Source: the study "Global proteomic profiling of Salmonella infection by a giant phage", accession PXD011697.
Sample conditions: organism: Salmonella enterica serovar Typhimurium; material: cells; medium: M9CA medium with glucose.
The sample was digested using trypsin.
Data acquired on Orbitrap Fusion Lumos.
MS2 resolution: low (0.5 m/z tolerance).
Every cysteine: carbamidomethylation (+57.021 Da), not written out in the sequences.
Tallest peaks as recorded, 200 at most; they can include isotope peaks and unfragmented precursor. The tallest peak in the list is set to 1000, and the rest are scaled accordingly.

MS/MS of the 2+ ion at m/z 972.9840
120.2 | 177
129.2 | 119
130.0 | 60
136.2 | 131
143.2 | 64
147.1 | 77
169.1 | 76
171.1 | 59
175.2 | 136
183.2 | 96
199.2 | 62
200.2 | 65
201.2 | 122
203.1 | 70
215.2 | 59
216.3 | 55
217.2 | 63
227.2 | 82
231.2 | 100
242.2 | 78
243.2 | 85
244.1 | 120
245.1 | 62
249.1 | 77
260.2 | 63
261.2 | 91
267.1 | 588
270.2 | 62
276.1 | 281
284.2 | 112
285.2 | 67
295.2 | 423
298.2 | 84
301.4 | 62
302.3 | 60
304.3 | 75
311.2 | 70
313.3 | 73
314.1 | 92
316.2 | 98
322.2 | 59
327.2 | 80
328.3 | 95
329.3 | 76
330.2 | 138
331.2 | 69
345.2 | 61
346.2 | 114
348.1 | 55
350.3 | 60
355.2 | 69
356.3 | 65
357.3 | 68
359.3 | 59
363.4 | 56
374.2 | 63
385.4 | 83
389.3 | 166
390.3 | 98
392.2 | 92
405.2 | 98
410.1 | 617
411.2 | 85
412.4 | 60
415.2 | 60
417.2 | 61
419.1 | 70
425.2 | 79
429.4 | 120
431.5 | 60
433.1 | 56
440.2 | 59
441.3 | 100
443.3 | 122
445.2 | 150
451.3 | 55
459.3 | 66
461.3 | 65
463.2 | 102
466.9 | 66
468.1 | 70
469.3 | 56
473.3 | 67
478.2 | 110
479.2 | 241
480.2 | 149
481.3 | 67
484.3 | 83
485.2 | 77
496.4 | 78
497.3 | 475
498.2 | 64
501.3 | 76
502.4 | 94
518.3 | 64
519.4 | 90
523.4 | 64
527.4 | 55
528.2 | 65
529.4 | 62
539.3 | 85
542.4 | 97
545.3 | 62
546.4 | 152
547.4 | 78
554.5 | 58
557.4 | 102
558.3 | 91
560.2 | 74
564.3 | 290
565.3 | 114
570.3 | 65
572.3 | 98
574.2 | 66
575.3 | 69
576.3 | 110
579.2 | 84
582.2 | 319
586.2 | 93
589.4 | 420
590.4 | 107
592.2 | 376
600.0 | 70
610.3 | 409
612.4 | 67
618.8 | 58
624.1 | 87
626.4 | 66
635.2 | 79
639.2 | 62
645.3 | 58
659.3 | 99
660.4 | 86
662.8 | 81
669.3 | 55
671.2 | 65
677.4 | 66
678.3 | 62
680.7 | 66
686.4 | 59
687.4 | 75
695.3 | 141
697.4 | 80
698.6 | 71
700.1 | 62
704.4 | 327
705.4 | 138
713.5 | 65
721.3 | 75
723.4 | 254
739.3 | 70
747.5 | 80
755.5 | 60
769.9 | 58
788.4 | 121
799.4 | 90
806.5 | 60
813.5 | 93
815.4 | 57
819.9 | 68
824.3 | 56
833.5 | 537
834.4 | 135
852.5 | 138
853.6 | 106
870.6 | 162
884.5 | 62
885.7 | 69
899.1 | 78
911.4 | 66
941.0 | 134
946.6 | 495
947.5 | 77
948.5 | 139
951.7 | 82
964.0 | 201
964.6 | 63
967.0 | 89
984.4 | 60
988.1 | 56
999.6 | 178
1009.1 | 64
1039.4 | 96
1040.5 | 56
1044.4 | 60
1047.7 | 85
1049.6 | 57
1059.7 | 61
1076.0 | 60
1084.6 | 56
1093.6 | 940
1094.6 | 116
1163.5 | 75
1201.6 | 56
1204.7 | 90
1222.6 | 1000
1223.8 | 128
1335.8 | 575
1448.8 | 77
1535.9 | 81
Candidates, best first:
  M[+15.9949]FDSLIEFIEDSLITR: 99%
Mods: oxidation on M1; Formula: C87H137N19O29S; Precursor error: -0.8 ppm; Backbone bonds with an ion: 14 of 15; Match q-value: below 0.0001
Fragment annotation: 1222.6 y10 | 1093.6 y9 | 410.1 b3 | 267.1 a2 | 1335.8 y11 | 833.5 y7 | 946.6 y8 | 497.3 b4 | 295.2 b2 | 589.4 y5 | 610.3 b5 | 592.2 b5-H2O | 704.4 y6 | 582.2 a5 | 276.1 y2 | 723.4 b6 | 479.2 b4-H2O | 964.0 p-H2O 2+ | 999.6 b8 | 120.2 imm(F) | 389.3 y3 | 695.3 a6 | 852.5 b7 | 175.2 y1 | 1223.8 y10 M+1 | 1094.6 y9 M+1 | 590.4 y5 M+1 | 572.3 y5-NH3 | 502.4 y4 | 392.2 b3-H2O | 1204.7 y10-H2O | 411.2 b3 M+1 | 484.3 y4-H2O | 1535.9 y13 | 1448.8 y12 | 947.5 y8 M+1 | 687.4 y6-NH3 | 498.2 b4 M+1 | 815.4 y7-H2O